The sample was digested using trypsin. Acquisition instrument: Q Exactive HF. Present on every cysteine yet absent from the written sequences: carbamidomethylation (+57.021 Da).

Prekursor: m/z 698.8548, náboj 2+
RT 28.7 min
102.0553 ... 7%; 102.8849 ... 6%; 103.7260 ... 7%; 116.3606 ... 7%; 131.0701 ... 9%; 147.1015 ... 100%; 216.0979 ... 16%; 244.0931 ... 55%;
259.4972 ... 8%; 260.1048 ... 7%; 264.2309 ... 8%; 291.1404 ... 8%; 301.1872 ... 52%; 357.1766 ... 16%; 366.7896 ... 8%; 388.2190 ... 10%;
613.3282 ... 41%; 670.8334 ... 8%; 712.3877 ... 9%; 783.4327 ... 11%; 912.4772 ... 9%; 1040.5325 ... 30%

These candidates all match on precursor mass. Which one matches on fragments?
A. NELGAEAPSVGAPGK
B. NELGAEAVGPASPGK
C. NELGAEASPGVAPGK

Answer: B

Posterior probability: 99%
Interpreted peaks: 244.0931 = b2; 301.1872 = y3; 613.3282 = y7; 1040.5325 = y12; 216.0979 = a2; 357.1766 = b3; 783.4327 = y9; 388.2190 = y4; 912.4772 = y10; 712.3877 = y8; 102.0553 = immonium E